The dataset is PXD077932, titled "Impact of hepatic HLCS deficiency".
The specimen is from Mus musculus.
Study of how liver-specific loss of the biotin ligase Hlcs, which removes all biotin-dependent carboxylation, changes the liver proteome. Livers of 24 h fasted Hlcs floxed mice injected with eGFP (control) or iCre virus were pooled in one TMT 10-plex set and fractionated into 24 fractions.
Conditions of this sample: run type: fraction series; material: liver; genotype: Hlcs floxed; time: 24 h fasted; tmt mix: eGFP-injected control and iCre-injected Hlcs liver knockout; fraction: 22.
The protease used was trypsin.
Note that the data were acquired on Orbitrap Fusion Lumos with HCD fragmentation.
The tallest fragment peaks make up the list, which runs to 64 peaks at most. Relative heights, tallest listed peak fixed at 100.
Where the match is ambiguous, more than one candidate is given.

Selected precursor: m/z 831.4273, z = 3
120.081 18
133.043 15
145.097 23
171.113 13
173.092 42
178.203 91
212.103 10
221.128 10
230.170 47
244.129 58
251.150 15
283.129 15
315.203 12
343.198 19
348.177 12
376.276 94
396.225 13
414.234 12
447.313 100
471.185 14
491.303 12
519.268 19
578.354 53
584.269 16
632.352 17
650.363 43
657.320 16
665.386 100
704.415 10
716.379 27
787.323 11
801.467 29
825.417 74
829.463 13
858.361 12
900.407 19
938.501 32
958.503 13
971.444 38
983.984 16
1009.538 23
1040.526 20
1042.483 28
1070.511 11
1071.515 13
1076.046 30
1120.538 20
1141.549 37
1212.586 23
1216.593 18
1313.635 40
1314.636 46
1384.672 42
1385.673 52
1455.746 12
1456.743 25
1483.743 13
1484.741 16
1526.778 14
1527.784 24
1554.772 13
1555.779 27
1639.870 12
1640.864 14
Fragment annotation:
y1+	376.276
y2+	447.313
y3+	578.354
y4+	665.386
y5+	825.417
y6+	938.501
y7+	1009.538
b2+	173.092
b3+	244.129
b4+	343.198
b5+	414.234
b12+	1313.635
b12++	657.320
b13+	1384.672
b14+	1483.743
b15+	1554.772
b5-H2O+	396.225
a2+	145.097
a4+	315.203
a14+	1455.746
a15+	1526.778
internal-AV	171.113
imm. C(cam)	133.043
intact tag	230.170
b12+ iso1	1314.636
b13+ iso1	1385.673
b14+ iso1	1484.741
a15+ iso1	1527.784
Ranked matches: {"TAAVALQEEREDAVALC[+57.0215]SMAK[+229.1629]": "secure"}
Modified residues: carbamidomethylation on C17 and a TMT 6/10/11-plex tag on K21
Formula: C101[13C]4H179N28[15N]O36S2
Backbone bonds with an ion: 13 of 20
Protein: Isobutyryl-CoA dehydrogenase, mitochondrial (Acad8, Q9D7B6)
Taxon: Mus musculus
Order not fixed by the main ion series: T1-A2, L6-D12